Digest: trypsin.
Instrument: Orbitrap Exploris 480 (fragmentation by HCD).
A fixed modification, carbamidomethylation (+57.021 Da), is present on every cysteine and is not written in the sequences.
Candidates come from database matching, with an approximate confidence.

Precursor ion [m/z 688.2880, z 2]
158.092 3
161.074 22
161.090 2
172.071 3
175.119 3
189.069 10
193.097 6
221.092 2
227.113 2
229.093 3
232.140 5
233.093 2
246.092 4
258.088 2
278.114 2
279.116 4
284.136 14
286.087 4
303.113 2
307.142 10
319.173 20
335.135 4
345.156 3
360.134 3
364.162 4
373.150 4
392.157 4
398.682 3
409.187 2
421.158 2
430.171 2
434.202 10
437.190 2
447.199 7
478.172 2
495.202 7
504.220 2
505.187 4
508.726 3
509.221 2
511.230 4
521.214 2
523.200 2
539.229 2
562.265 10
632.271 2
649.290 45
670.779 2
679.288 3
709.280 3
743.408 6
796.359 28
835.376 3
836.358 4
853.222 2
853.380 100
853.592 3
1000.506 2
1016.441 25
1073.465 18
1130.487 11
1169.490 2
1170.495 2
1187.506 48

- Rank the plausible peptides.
  - GMGGGYGFSQDSGR [99%]

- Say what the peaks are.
  853.380 y8; 1187.506 y12; 649.290 y6; 796.359 y7; 1016.441 y9; 161.074 a2; 319.173 y3; 1073.465 y10; 1130.487 y11; 189.069 b2; 434.202 y4; 495.202 a6; 193.097 internal GY-CO; 232.140 y2; 836.358 y8-NH3; 505.187 b6-H2O; 335.135 internal GGGY; 246.092 b3; 360.134 b5; 172.071 internal GGG; 508.726 y9^2; 709.280 b8-H2O; 398.682 y7^2; 679.288 p-H2O^2; 175.119 y1; 158.092 y1-NH3; 835.376 y8-H2O; 221.092 internal GY; 278.114 internal GGY; 303.113 b4; 1170.495 y12-H2O iso1; 1169.490 y12-H2O; 523.200 b6